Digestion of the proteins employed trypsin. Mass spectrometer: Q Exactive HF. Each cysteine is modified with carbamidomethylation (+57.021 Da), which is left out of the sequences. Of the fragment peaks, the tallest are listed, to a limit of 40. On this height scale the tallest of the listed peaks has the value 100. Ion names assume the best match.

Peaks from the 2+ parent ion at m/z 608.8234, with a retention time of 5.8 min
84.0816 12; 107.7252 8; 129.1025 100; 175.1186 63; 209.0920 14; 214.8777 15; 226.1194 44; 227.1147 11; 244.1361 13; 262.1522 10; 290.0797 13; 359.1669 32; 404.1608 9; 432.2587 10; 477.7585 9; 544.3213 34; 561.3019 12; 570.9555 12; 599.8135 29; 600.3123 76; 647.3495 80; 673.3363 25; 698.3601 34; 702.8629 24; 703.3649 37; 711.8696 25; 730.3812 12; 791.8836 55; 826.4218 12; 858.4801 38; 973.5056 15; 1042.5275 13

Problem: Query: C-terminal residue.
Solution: Arginine (R)

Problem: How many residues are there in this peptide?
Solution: Peptide length = 11 residues.

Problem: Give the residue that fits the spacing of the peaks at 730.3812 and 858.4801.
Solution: The interval measures 128.0989 and matches lysine (K), residue mass 128.0950.

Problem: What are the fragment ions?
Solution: 175.12 (y1 +R), 544.32 (y5), 730.38 (y7 +GQ[+0.9840]), 858.48 (y8 +K), 973.51 (y9 +D), 359.17 (b3 +SRD), 1042.53 (b10), 227.11 (b2-NH3), 599.81 (parent-H2O++), 600.31 (parent-NH3++), 84.08 (K-NH3 immonium)

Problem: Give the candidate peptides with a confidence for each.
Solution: SRDKGQ[+0.9840]AGLQR (confidence 95%)

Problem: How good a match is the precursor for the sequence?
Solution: Theoretical m/z = 608.8233, thus error = +0.2 ppm.